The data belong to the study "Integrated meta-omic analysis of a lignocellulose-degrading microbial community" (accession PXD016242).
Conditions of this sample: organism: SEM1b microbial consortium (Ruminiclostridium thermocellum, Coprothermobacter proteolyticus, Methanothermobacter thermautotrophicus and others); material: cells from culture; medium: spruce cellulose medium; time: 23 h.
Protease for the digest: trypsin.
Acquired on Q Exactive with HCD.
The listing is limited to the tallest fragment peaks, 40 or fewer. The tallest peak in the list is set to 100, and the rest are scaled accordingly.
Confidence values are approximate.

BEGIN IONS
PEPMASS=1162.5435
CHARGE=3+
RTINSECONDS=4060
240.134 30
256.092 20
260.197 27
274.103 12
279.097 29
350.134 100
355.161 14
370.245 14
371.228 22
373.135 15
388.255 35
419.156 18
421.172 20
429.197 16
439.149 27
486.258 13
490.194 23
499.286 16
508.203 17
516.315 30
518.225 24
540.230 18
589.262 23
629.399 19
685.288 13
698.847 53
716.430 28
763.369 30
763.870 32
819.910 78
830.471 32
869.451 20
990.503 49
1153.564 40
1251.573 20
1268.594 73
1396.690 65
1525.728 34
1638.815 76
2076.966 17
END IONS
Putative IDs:
1. AYDASVQDELAFVTSC[Trioxidation]VLEKDYC[Carbamidomethyl]NSLQQLK, likely, 75%
Neutral mass: 3484.609 Da
Identified fragments: 260.197 = y_2, 388.255 = y_3, 516.315 = y_4, 629.399 = y_5, 716.430 = y_6, 830.471 = y_7, 990.503 = y_8, 1153.564 = y_9, 1268.594 = y_10, 1396.690 = y_11, 698.847 = y_11++, 1525.728 = y_12, 763.369 = y_12++, 1638.815 = y_13, 819.910 = y_13++, 869.451 = y_14++, 2076.966 = y_17, 350.134 = b_3, 421.172 = b_4, 508.203 = b_5, 370.245 = y_3-H2O, 371.228 = y_3-NH3, 499.286 = y_4-NH3, 1251.573 = y_10-NH3, 490.194 = b_5-H2O, 589.262 = b_6-H2O, 256.092 = int. DAS-H2O, 274.103 = int. DAS, 279.097 = int. YD, 373.135 = int. QDE, 429.197 = int. DELA, 439.149 = int. VTSC[Trioxidation], 486.258 = int. LEKD, 763.870 = y_12++ isotope